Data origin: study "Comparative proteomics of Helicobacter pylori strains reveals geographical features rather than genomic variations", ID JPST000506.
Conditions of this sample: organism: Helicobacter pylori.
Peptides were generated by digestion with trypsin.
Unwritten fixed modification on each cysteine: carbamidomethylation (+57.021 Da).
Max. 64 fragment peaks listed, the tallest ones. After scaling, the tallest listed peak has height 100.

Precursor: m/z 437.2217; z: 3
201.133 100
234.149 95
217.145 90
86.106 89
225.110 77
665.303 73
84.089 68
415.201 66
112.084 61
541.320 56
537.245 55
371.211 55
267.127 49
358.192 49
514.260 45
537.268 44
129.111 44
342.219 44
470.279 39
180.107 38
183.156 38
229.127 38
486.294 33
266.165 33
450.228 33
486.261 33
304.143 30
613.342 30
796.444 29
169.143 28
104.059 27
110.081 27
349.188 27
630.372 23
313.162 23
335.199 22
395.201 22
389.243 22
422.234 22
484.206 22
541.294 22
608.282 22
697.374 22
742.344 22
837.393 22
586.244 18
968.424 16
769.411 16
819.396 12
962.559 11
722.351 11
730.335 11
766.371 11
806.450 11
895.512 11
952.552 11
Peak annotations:
537.245	y(5)
608.282	y(6)
665.303	y(7)
837.393	y(9)
968.424	y(10)
Possible identities: {"DIIMATGASTDSK": 0.90}
Calculated monoisotopic mass: 1308.6231 Da
Precursor mass error: +15.4 ppm
Matched intensity: 9%
Bond coverage: 5 of 12
Protein: Purine nucleoside phosphorylase DeoD-type (deoD, P56463)
Species: Helicobacter pylori
Neutral mass: 1308.643 Da
Residues whose order the peaks leave open: D1-I3, A5-T6, S9-K13